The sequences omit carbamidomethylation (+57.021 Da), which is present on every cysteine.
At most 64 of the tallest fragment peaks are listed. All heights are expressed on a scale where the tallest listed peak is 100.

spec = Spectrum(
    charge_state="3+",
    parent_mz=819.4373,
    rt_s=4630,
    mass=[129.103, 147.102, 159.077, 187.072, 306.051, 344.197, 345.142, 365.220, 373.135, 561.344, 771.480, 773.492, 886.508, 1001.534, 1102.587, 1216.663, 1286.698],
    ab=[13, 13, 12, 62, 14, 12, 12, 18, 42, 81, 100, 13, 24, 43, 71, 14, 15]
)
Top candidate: DAGEVTGIGTLGVAITDDPLPVFAK
ID confidence: 90%
PTMs: none | Calculated monoisotopic mass: 2455.2846 Da | Intensity explained: 90% | Bonds covered: 9 of 24 | Protein: 4-hydroxy-tetrahydrodipicolinate reductase (dapB, Q576R4) | Precursor neutral mass: 2455.290 Da | Order not fixed by the main ion series: D1-A2, G3-E4, V5-V13, A14-I15, P19-L20, P21-V22, F23-K25
What each peak is: 365.220 = y3 +FAK, 561.344 = y5 +PV, 771.480 = y7 +PL, 886.508 = y8 +D, 1001.534 = y9 +D, 1102.587 = y10 +T, 1286.698 = y12 +AI, 187.072 = b2 +DA, 373.135 = b4 +GE, 129.103 = y1-H2O, 159.077 = a2, 345.142 = a4, 344.197 = int PVF

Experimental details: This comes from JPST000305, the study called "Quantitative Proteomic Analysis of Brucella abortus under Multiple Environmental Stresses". The sample is from Brucella abortus. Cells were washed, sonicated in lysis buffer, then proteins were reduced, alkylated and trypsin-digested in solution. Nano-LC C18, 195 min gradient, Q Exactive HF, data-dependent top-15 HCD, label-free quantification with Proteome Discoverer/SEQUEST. The peptides come from proteins digested with trypsin.